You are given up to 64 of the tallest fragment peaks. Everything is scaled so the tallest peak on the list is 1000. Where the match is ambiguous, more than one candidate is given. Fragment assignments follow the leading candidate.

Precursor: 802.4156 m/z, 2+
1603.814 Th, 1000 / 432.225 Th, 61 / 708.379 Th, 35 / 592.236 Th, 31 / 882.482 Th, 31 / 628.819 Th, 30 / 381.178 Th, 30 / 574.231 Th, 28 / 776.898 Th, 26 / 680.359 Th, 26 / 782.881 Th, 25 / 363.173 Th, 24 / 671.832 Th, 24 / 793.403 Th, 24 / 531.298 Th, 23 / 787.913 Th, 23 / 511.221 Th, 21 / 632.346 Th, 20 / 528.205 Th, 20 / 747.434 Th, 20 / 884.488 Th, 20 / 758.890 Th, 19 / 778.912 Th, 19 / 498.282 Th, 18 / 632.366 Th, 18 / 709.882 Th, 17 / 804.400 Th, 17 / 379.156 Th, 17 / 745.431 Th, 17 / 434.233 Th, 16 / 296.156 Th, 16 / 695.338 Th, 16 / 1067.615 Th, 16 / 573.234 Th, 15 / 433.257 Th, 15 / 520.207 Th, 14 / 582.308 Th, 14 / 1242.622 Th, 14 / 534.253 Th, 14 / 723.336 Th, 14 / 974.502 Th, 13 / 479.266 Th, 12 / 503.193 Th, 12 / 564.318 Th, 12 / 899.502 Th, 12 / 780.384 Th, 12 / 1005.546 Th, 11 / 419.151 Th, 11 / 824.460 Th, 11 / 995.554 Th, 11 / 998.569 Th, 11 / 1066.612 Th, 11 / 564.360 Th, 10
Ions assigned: y4 at 432.225 | y5 at 531.298 | y6 at 632.346 | y7 at 745.431 | y8 at 882.482 | y9 at 995.554 | y9(2+) at 498.282 | y10 at 1066.612 | y13(2+) at 708.379 | y14(2+) at 758.890 | b5-H2O at 520.207 | b13-H2O(2+) at 671.832 | parent-H2O(2+) at 793.403 | parent at 1603.814
Call: STGYEALHITVMGPK
Assignment confidence: 0.99
Next best: none close
Modified residues: none
Precursor mass error: +5.7 ppm
Bond coverage: 9 of 14
Residues whose order the peaks leave open: G3-E5, M12-K15

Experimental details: Sample from Flavobacterium johnsoniae. The sample: medium: CYE medium. Digestion of the proteins employed trypsin. Measurements were performed with timsTOF Pro as the instrument.